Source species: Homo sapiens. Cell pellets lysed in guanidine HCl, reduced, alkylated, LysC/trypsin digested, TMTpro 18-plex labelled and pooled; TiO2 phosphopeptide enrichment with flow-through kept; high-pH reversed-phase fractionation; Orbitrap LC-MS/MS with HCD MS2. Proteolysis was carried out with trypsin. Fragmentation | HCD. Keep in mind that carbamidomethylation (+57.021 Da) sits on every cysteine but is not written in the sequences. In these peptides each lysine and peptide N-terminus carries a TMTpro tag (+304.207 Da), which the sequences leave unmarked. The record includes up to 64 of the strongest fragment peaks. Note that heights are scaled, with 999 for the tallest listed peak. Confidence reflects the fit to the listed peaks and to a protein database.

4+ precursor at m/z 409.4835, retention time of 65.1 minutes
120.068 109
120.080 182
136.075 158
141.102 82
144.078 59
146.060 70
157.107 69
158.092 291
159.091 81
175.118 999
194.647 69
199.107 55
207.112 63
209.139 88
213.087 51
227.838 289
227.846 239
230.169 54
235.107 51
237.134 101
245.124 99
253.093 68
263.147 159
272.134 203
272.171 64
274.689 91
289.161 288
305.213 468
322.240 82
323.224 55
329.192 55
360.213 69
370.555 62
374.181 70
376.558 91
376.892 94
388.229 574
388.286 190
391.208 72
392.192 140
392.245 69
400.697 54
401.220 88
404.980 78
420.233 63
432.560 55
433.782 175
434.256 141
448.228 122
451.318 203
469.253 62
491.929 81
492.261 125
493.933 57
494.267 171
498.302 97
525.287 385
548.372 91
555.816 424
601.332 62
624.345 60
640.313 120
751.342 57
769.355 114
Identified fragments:
175.118: y1 +R
289.161: y2 +N
388.229: y3 +V
525.287: y4 +H
263.147: y4^2
640.313: y5 +D
769.355: y6 +E
601.332: y7^2 +K
401.220: y7^3
434.256: b1 +E
433.782: b2^2 +K
498.302: b3^2 +E
555.816: b4^2 +D
624.345: b5^2 +H
157.107: y1-H2O
158.092: y1-NH3
272.134: y2-NH3
751.342: y6-H2O
404.980: precursor-H2O^4
209.139: int HV-CO
237.134: int HV
253.093: int DH
305.213: intact tag
Top candidate: EKEDHVNR
Probability: 0.99
Mods: only the fixed ones
Formula: C57[13C]14H117N17[15N]4O22
Monoisotopic mass: 1633.9033 Da
Backbone bonds with an ion: 7 of 7
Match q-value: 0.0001
Order taken from the database: none